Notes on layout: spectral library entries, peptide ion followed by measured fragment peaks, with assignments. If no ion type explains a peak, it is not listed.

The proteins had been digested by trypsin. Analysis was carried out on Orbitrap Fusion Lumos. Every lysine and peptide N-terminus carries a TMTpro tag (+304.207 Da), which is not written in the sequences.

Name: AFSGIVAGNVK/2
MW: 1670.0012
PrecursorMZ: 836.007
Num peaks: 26
305.213 26 tag ion
348.256 16 a1
376.250 59 b1
451.318 100 y1
495.322 8 a2
523.319 27 b2
550.385 20 y2
610.350 22 b3
664.430 19 y3
667.372 48 b4
721.451 54 y4
752.464 24 a5
780.454 74 b5
792.487 61 y5
827.496 18 precursor-NH3++
879.522 59 b6
891.555 41 y6
950.559 45 b7
1004.638 8 y7
1007.577 15 b8
1061.663 19 y8
1093.633 5 a9
1121.625 35 b9
1148.695 14 y9
1220.694 22 b10
1295.761 22 y10
Est. probability: 99%

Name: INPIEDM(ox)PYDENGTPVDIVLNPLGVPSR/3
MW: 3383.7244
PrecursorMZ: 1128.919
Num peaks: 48
169.133 5 int PV-CO
175.119 5 y1
197.128 5 int PV
233.128 8 int PY-CO
245.076 4 int ED
261.124 5 int PY
273.118 4 int NGT
312.155 37 int PVD
328.186 5 int VDI
342.176 11 y3-NH3
359.203 89 y3
376.150 22 int PYD
390.302 7 a1
418.297 37 b1
425.238 24 int PVDI
455.214 7 int PIED
458.272 10 y4
505.191 11 int IEDM(ox)
515.292 22 y5
524.308 10 int PVDIV
532.340 71 b2
602.248 6 int PIEDM(ox)
619.235 8 int PYDEN
628.381 5 y6
629.390 9 b3
637.393 4 int PVDIVL
676.259 5 int PYDENG
714.479 14 a4
725.429 100 y7
742.476 45 b4
822.445 4 y8-NH3
839.472 48 y8
871.521 32 b5
952.555 46 y9
968.539 5 b6-H2O
986.545 52 b6
1051.622 36 y10
1069.580 17 b7-CH4SO
1115.567 4 b7-H2O
1133.580 58 b7
1164.709 21 y11
1279.733 26 y12
1378.808 6 y13
1393.692 9 b9
1444.734 5 b10-CH4SO
1475.856 92 y14
1508.731 5 b10
1509.726 6 b10 M+1
Est. probability: 99%

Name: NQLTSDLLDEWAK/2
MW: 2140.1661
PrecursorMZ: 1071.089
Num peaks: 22
305.214 21 tag ion
419.255 70 b1
451.318 100 y1
522.354 81 y2
547.313 49 b2
660.396 58 b3
708.434 44 y3
761.444 50 b4
837.479 78 y4
952.501 48 y5
963.505 74 b6
1062.084 16 precursor-H2O++
1062.585 29 precursor-H2O++ M+1
1065.584 36 y6
1076.587 58 b7
1178.669 51 y7
1304.694 50 b9
1380.726 25 y9
1433.738 60 b10
1481.770 29 y10
1619.809 22 b11
1690.867 18 b12
Est. probability: 99%

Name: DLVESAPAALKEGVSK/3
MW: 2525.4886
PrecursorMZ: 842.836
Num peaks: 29
305.214 37 tag ion
420.242 84 b1
451.320 51 y1
505.331 10 a2
533.325 68 b2
538.351 74 y2
628.394 14 y6++
628.899 15 y6++ M+1
632.392 77 b3
637.419 17 y3
684.940 30 y7++
694.442 70 y4
720.455 15 y8++
720.960 23 y8++ M+1
761.435 51 b4
785.523 14 int PAALK
804.502 71 y10++
823.484 65 y5
848.468 60 b5
901.495 46 b6-H2O
917.035 30 b12++
917.535 41 b12++ M+1
919.505 100 b6
995.080 24 b14++
1087.596 13 b8
1255.788 24 y6
1368.877 11 y7
1607.991 24 y10
1608.992 36 y10 M+1
Est. probability: 99%

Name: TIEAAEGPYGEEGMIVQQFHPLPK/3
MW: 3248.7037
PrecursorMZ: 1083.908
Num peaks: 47
110.071 6 immonium H
235.119 2 int HP
285.133 3 int FH
298.102 3 int GEE-H2O
305.214 4 tag ion
316.112 3 int GEE
318.143 2 int GPY
356.191 3 int VQQ
373.135 3 int GEEG
404.192 3 int QQF
406.261 14 b1
413.192 3 int QFH
447.186 3 int EGPY
448.287 5 y5++
451.320 6 y1
501.332 2 b2-H2O
503.261 3 int VQQF
519.344 10 b2
548.371 100 y2
633.247 8 int PYGEEG
641.367 3 y8-NH3++
648.387 25 b3
661.458 9 y3
719.424 20 b4
758.507 74 y4
790.460 26 b5
891.511 2 a6
895.565 8 y5
919.504 43 b6
976.525 21 b7
1042.638 6 y6
1153.673 3 y7-NH3
1236.638 8 b9
1281.731 3 y8-NH3
1282.726 3 y8-NH3 M+1
1298.756 3 y8
1299.753 3 y8 M+1
1397.822 4 y9
1398.818 4 y9 M+1
1422.707 4 b11
1423.710 5 b11 M+1
1551.749 3 b12
1552.740 3 b12 M+1
1608.769 3 b13
1609.773 4 b13 M+1
1739.818 3 b14
1852.888 4 b15
Est. probability: 99%